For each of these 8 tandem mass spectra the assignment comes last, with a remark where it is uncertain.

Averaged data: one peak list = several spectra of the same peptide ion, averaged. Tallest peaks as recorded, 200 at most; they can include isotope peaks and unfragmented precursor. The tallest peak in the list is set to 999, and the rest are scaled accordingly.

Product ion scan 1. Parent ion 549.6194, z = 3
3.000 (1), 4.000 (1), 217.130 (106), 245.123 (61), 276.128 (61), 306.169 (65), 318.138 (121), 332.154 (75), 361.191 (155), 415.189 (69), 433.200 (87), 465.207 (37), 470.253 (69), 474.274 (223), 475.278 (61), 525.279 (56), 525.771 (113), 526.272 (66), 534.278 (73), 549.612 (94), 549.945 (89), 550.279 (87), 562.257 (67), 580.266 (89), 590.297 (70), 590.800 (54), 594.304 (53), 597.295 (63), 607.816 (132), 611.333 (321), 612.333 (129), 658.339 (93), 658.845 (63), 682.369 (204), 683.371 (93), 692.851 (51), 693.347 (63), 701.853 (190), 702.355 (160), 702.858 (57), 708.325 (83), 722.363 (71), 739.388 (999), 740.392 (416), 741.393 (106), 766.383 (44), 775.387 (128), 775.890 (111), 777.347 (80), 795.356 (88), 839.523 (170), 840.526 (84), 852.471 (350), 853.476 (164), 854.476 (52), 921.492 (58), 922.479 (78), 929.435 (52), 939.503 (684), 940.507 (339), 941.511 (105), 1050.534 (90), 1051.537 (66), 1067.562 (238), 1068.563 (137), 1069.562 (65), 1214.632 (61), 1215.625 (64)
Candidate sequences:
- PFSTFQSLGAHIWR 99%
Modifications: none | Formula: C78H111N21O19 | Bond coverage: 12 of 13
Assigned peaks:
y6	739.388
y8	939.503
y6 iso1	740.392
y7	852.471
y8 iso1	940.507
y4	611.333
y9	1067.562
y3	474.274
y5	682.369
y12^2+	701.853
y7 iso1	853.476
y12^2+ iso1	702.355
y2	361.191
y9 iso1	1068.563
y10^2+	607.816
y4 iso1	612.333
y13^2+	775.387
y9-17^2+	525.771
y13^2+ iso1	775.890
a2	217.130
y6 iso2	741.393
y8 iso2	941.511
precursor^3+	549.612
y5 iso1	683.371
y11^2+	658.339
y9-17	1050.534
precursor^3+ iso1	549.945
b5	580.266
b7	795.356
b4	433.200
precursor^3+ iso2	550.279
b6	708.325
b7-18	777.347
y8-17	922.479
b3	332.154
y9^2+	534.278
y6-17	722.363
y8^2+	470.253
b4-18	415.189
b5-18	562.257
y9-17 iso1	1051.537
y9-17^2+ iso1	526.272
y4^2+	306.169
y9 iso2	1069.562
y10 iso1	1215.625
y11^2+ iso1	658.845
y12-17^2+	693.347
y10	1214.632
y3 iso1	475.278
b2	245.123
int FQ	276.128
y8-18	921.492
y12^2+ iso2	702.858
y9-18^2+	525.279
y4-17	594.304
y7 iso2	854.476
y12-18^2+	692.851
y13-18^2+	766.383

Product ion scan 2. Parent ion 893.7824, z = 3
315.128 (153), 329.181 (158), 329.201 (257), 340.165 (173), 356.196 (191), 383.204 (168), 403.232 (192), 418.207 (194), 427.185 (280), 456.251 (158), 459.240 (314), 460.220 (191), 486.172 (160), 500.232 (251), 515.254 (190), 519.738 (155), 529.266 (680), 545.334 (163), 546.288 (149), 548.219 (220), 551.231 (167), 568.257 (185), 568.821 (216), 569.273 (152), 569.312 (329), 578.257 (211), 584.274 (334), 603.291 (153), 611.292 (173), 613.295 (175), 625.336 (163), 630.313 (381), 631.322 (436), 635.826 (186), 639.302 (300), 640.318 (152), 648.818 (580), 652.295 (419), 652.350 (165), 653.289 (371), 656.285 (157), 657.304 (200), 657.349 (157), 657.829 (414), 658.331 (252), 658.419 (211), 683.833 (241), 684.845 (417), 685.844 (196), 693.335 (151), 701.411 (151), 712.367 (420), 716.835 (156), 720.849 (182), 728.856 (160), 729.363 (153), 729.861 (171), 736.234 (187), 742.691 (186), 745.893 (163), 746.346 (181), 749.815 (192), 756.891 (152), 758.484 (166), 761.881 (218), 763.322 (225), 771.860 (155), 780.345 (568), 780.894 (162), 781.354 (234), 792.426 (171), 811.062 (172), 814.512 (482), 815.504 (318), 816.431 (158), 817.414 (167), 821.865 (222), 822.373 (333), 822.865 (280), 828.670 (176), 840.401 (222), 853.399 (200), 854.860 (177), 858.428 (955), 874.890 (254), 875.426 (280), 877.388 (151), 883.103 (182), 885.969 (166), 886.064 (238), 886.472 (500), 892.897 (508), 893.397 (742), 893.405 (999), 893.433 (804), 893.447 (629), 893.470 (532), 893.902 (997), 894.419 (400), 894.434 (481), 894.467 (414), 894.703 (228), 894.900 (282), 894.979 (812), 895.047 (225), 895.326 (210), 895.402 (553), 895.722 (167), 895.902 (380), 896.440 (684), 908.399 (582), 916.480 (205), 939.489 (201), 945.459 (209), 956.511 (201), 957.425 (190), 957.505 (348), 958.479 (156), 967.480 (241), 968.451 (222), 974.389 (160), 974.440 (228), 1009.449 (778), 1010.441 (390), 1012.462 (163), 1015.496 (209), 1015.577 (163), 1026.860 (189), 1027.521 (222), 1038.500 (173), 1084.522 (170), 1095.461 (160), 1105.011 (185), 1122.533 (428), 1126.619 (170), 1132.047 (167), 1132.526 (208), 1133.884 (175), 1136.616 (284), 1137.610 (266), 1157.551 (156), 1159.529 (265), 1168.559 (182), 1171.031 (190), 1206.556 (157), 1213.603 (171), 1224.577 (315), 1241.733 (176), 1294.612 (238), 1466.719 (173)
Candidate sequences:
- MVVAQTVEVGAQTAATLTQQTEQM[Oxidation]K 99%
Modifications: oxidation on M24 | Formula: C111H191N31O41S2 | Bond coverage: 12 of 24
Assigned peaks:
b8	858.428
y8	1009.449
b5	529.266
y7	908.399
y6	780.345
y9	1122.533
b7-17	712.367
y5	652.295
y8 iso1	1010.441
b6	630.313
b9	957.505
y11-17^2+	639.302
y11	1294.612
y6 iso1	781.354
y6-17	763.322
b8-18	840.401
y8-64	945.459
b9-18	939.489
y16-17^2+	853.399
b6-17	613.295
y13	1466.719
b12	1213.603
b4-18	383.204
y4	551.231
int QTV	329.181
y10-17	1206.556
y10-18^2+	603.291

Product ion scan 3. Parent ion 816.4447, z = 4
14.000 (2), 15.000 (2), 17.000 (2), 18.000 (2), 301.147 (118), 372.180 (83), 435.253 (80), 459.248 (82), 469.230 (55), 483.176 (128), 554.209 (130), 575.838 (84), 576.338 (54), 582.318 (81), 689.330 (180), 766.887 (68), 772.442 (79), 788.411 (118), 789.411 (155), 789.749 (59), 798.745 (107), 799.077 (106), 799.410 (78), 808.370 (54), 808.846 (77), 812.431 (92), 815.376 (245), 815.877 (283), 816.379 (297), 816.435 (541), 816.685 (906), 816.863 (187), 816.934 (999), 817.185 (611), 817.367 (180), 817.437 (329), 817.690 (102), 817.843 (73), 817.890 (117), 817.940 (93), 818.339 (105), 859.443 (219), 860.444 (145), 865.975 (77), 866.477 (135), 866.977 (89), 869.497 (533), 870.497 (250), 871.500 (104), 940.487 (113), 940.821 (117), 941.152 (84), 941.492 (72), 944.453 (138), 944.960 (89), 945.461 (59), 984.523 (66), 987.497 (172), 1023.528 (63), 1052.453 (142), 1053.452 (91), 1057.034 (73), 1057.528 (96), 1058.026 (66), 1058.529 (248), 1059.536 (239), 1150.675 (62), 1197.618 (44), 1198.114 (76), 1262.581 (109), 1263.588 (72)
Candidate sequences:
- LTTKPNESLYEQKPEEPKPAIPALTAPTAK 60%
Assigned peaks:
precursor^4+ iso2	816.934
precursor^4+ iso1	816.685
precursor^4+ iso3	817.185
precursor^4+	816.435
y9	869.497
y9 iso1	870.497
b16^2+	944.453
y17^2+ iso1	866.477
y26^3+ iso1	940.821
y26^3+	940.487
b21^3+	798.745
b21^3+ iso1	799.077
y9 iso2	871.500
b18^2+ iso1	1057.528
y17^2+ iso2	866.977
b16^2+ iso1	944.960
y26^3+ iso2	941.152
y12^2+	575.838
y9^2+	435.253
y8	772.442
b21^3+ iso2	799.410
y17^2+	865.975
b21^2+ iso1	1198.114
b18^2+	1057.034
y26^3+ iso3	941.492
b13^2+	766.887
b18^2+ iso2	1058.026
b9	984.523
y12	1150.675
b16^2+ iso2	945.461
int KPNE	469.230
y12^2+ iso1	576.338
b21^2+	1197.618

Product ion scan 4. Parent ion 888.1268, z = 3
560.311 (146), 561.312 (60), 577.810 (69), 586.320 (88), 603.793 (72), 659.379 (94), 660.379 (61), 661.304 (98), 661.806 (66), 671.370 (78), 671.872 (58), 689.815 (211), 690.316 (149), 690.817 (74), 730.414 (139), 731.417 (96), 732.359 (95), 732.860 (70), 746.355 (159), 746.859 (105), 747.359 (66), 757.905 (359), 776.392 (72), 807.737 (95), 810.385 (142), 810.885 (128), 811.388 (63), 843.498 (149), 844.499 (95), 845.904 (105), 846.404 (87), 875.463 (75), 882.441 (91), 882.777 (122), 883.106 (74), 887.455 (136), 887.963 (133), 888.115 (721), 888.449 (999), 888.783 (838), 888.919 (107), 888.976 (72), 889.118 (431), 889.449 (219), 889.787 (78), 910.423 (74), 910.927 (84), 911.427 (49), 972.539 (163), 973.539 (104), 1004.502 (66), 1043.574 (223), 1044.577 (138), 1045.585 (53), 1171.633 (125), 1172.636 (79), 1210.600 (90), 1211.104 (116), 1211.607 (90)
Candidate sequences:
- NKPDHALVEMADGLQAELAVHYLK 99%
Modifications: none | Formula: C118H188N32O36S | Bond coverage: 14 of 23
Assigned peaks:
precursor^3+ iso1	888.449
precursor^3+ iso2	888.783
precursor^3+	888.115
precursor^3+ iso3	889.118
y9	1043.574
b13^2+	689.815
y8	972.539
b14^2+	746.355
b13^2+ iso1	690.316
y7	843.498
y4	560.311
b15^2+	810.385
y6	730.414
y9 iso1	1044.577
b15^2+ iso1	810.885
y10	1171.633
precursor-17^3+ iso1	882.777
y22^2+ iso1	1211.104
b14^2+ iso1	746.859
b16^2+	845.904
y8 iso1	973.539
b12^2+	661.304
y6 iso1	731.417
y7 iso1	844.499
y5	659.379
precursor-17^3+	882.441
y22^2+ iso2	1211.607
y22^2+	1210.600
y10^2+	586.320
b16^2+ iso1	846.404
b17^2+ iso1	910.927
y10 iso1	1172.636
y12^2+	671.370
b8	875.463
precursor-17^3+ iso2	883.106
b17^2+	910.423
b13^2+ iso2	690.817
b11^2+	603.793
b7	776.392
y10-17^2+	577.810
b12^2+ iso1	661.806
b14^2+ iso2	747.359
b9	1004.502
b15^2+ iso2	811.388
y5 iso1	660.379
y4 iso1	561.312
y12^2+ iso1	671.872
y9 iso2	1045.585
b17^2+ iso2	911.427

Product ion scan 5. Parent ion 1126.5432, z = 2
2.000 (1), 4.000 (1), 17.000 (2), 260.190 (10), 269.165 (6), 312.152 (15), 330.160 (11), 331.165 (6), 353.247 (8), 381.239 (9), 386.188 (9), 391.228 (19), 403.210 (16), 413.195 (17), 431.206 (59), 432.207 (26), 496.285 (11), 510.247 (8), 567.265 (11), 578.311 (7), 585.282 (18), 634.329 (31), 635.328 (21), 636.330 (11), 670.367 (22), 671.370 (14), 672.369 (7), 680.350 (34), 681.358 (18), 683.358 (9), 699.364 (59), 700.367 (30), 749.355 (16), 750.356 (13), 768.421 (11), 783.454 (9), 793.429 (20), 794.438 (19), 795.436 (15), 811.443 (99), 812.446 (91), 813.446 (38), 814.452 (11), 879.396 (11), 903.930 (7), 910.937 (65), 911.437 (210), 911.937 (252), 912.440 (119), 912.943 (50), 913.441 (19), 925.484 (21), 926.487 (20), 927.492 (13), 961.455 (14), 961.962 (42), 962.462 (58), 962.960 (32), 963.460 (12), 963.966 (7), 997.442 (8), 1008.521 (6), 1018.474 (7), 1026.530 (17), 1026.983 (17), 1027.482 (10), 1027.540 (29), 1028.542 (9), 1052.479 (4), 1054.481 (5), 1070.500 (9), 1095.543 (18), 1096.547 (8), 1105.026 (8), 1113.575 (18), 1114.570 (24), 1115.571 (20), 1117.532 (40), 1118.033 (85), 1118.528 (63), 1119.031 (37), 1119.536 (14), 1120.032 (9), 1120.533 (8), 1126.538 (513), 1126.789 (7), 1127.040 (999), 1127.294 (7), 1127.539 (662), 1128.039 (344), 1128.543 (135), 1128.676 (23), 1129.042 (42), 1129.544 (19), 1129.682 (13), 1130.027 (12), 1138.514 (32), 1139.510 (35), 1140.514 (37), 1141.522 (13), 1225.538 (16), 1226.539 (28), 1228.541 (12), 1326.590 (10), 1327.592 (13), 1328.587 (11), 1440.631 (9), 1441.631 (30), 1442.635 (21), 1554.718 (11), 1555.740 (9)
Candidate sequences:
- LSETPGLIN[Deamidated]TSPYEDGWMIK 99%
Modifications: deamidation on N9 | Formula: C101H154N22O34S | Bond coverage: 12 of 19
Assigned peaks:
precursor^2+ iso1	1127.040
precursor^2+ iso2	1127.539
precursor^2+	1126.538
precursor^2+ iso3	1128.039
y16^2+ iso1	911.937
y16^2+	911.437
y16^2+ iso2	912.440
b8	811.443
b8 iso1	812.446
precursor-17^2+	1118.033
precursor-17^2+ iso1	1118.528
b4	431.206
y17^2+ iso1	962.462
y16^2+ iso3	912.943
y17^2+	961.962
precursor-18^2+	1117.532
b8 iso2	813.446
y9 iso2	1140.514
precursor-17^2+ iso2	1119.031
y9 iso1	1139.510
b7-18	680.350
y17^2+ iso2	962.960
y9	1138.514
y5	634.329
y12	1441.631
b10	1027.540
b4 iso1	432.207
b11	1114.570
y12 iso1	1442.635
y5 iso1	635.328
b8-18	793.429
b11 iso1	1115.571
y3	391.228
b8-18 iso1	794.438
b6	585.282
b7-18 iso1	681.358
b4-18	413.195
a4	403.210
y10	1225.538
y6	749.355
b3-18	312.152
b8-18 iso2	795.436
precursor-17^2+ iso3	1119.536
y6 iso1	750.356
y9 iso3	1141.522
y11 iso1	1327.592
y17^2+ iso3	963.460
b8 iso3	814.452
b6-18	567.265
b3	330.160
y11 iso2	1328.587
y13	1554.718
y5 iso2	636.330
y2	260.190
y11	1326.590
b10 iso1	1028.542
y13 iso1	1555.740
a8	783.454
b5-18	510.247

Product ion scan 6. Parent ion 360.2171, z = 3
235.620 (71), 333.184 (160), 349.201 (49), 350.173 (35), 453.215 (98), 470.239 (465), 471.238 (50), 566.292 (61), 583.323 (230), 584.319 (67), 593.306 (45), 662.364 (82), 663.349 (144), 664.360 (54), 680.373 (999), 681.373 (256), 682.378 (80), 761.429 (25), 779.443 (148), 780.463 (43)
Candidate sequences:
- LSVVPIHASR 99%
Modifications: none | Formula: C48H83N15O13 | Bond coverage: 5 of 9
Assigned peaks:
y6	680.373
y4	470.239
y6 iso1	681.373
y5	583.323
y3	333.184
y7	779.443
y6-17	663.349
y4-17	453.215
y6-18	662.364
y6 iso2	682.378
y4^2+	235.620
y5 iso1	584.319
y5-17	566.292
y6-17 iso1	664.360
y4 iso1	471.238
y7-18	761.429

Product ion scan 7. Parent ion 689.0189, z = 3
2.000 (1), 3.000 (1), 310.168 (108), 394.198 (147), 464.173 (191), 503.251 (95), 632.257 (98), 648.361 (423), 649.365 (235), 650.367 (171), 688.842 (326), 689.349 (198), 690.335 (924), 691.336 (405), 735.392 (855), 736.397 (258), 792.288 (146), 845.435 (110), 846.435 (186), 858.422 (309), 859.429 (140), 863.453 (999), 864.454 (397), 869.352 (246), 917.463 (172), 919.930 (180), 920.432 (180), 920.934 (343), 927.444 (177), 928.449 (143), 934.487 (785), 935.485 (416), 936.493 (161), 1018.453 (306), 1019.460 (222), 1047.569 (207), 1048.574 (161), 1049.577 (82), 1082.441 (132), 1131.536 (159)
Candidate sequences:
- LLYN[Deamidated]GQPAC[Carbamidomethyl]LAQSPQLYK 85%
- LLYNGQ[Deamidated]PAC[Carbamidomethyl]LAQSPQLYK 5%
Modifications: deamidation on N4 and carbamidomethylation on C9 | Formula: C93H145N23O28S | Bond coverage: 8 of 17
Assigned peaks under the best match:
y7	863.453
y6	735.392
y8	934.487
y5	648.361
y8 iso1	935.485
y7 iso1	864.454
y16^2+ iso2	920.934
b8	858.422
b9	1018.453
y6 iso1	736.397
y5 iso1	649.365
b9 iso1	1019.460
y9	1047.569
int YN[Deamidated]GQ	464.173
y16^2+	919.930
y16^2+ iso1	920.432
y8-17	917.463
y5 iso2	650.367
y9 iso1	1048.574
y8 iso2	936.493
b10	1131.536
b8 iso1	859.429
y7-18	845.435
y2	310.168
y9 iso2	1049.577

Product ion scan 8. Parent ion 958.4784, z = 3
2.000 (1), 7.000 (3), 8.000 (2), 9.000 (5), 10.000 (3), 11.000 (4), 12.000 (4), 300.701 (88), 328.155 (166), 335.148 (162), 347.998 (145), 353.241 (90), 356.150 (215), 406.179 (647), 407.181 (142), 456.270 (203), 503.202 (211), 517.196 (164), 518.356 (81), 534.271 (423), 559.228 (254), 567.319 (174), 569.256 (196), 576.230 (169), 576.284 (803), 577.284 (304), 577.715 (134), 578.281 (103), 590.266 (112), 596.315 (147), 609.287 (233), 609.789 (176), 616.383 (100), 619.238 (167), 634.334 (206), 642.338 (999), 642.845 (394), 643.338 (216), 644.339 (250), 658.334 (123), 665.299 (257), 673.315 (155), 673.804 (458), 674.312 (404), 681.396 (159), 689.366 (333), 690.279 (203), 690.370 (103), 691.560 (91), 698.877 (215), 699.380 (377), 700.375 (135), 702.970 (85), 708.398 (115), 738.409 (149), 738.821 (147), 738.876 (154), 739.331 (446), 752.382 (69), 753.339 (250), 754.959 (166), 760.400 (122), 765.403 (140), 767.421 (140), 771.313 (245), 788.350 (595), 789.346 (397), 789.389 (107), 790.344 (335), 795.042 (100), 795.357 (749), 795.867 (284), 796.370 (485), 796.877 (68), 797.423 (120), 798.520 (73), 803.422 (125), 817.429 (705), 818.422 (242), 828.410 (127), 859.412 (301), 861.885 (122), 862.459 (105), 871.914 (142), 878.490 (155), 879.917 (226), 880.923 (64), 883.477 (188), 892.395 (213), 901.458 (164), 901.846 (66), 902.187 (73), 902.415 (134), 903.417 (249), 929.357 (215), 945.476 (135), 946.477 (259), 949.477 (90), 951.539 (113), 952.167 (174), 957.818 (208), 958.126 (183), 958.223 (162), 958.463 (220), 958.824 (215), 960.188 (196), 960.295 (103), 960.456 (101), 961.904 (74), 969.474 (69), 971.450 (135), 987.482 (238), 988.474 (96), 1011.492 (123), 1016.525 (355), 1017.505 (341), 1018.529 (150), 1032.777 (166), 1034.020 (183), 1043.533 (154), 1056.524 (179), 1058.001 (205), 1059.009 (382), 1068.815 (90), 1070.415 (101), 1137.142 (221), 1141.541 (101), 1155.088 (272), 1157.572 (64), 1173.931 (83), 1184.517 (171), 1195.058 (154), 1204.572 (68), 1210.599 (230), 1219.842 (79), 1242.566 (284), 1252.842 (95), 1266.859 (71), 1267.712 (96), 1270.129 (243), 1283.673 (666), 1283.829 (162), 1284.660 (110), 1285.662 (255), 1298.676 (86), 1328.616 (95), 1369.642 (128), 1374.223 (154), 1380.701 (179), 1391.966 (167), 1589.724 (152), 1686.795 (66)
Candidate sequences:
- MAEN[Deamidated]ATAVLSVEEMLPAVAQGAIGIAC[Carbamidomethyl]R 90%
Modifications: deamidation on N4 and carbamidomethylation on C27 | Formula: C121H205N33O41S3 | Bond coverage: 13 of 27
Assigned peaks:
y13^2+	642.338
y5	576.284
y8	817.429
y13	1283.673
y3	406.179
y13^2+ iso1	642.845
y10	1016.525
y6	689.366
y5 iso1	577.284
b8-18	771.313
y8 iso1	818.422
precursor^3+	958.463
y13^2+ iso2	643.338
y14^2+	698.877
int EEML	503.202
b7	690.279
y20-18^2+	1034.020
b6	619.238
int AQGA	328.155
y2	335.148
y3 iso1	407.181
y9	945.476
b10-18	971.450
b9	902.415
y7	760.400
y13 iso1	1284.660
y5 iso2	578.281
y6 iso1	690.370
b13-18	1328.616

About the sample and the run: The material is from Zea mays. The spectra were recorded with CID fragmentation.